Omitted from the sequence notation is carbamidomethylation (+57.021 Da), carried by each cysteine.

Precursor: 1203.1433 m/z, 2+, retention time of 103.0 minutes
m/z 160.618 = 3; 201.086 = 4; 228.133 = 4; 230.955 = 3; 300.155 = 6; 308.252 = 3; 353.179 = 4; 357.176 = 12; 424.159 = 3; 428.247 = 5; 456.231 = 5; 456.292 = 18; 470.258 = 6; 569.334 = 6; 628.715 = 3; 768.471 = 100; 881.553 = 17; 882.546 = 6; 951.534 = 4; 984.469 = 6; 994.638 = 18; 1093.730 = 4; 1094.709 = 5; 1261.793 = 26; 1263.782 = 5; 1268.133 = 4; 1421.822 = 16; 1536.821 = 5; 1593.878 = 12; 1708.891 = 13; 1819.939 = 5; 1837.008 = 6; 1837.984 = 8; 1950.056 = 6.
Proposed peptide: GVAEVLQDGDCPAVLIPSKPLAR
Confidence: very strong, 99%
Also possible: none
PTMs: only the fixed ones | Theoretical neutral mass: 2404.2784 Da | Precursor mass error: -2.7 ppm | Explained intensity: 79% | Bonds covered: 12 of 22 | Protein: Choline transporter-like protein 2 (SLC44A2, Q8IWA5) | Position in protein: 148-170 | Species: Homo sapiens | Neutral mass: 2404.272 Da | Order not shown by the fragments: G1-A3, G9-D10, P12-V14, P17-K19, P20-R23
Labelled peaks: y7 = 768.471, y12 = 1261.793, y9 = 994.638, y4 = 456.292, y8 = 881.553, y13 = 1421.822, y16 = 1708.891, b4 = 357.176, y15 = 1593.878, b6 = 569.334, internal-VAE = 300.155, internal-EVLQ = 470.258, b10 = 984.469, y18 = 1950.056, y17-NH3 = 1819.939, internal-AE = 201.086, b3 = 228.133

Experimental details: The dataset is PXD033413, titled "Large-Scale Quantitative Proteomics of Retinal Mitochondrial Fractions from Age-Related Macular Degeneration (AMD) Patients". Species: Homo sapiens. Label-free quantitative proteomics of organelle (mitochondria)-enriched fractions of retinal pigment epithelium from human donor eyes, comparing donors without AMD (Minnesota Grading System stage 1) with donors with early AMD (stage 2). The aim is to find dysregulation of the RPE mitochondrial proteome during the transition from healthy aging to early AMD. Sample conditions: material: retinal pigment epithelium, organelle-enriched fraction; clinical group: no AMD (Minnesota Grading System stage 1). The sample was digested using trypsin. Data were collected on Orbitrap Fusion Lumos.